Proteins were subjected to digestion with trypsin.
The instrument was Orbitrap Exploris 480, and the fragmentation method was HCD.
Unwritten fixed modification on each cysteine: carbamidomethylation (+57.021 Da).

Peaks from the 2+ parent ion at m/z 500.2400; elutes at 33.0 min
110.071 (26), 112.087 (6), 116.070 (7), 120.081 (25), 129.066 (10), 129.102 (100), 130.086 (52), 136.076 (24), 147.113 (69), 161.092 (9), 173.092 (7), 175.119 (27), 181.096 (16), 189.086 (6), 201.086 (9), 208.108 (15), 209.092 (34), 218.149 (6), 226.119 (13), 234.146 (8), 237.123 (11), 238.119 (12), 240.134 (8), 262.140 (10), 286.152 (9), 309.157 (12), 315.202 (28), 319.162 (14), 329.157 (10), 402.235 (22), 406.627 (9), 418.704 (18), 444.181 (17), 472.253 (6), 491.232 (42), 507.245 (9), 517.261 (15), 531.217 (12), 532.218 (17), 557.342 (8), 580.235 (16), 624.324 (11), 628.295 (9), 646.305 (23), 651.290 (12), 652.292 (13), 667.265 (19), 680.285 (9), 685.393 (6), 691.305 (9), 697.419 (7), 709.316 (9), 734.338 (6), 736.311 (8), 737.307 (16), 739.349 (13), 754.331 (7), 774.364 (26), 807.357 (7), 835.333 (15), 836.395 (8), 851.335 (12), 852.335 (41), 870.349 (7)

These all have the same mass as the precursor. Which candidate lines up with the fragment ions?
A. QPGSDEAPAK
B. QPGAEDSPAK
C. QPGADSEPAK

The answer is QPGAEDSPAK, option B. The matched b and y ions number 5 for A, 8 for B and 6 for C.

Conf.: confident
Interpreted peaks: 147.113 (y1); 218.149 (y2); 315.202 (y3); 402.235 (y4); 517.261 (y5); 646.305 (y6); 774.364 (y8); 226.119 (b2); 129.102 (y1-H2O); 130.086 (y1-NH3); 628.295 (y6-H2O); 208.108 (b2-H2O); 209.092 (b2-NH3); 580.235 (b6-H2O); 667.265 (b7-H2O); 491.232 (p-H2O^2+)
Probably co-isolated: RGDDSFGDK, charge 2, m/z 498.72; its peaks: 262.140 (y2); 319.162 (y3); 329.157 (b3); 444.181 (b4); 531.217 (b5)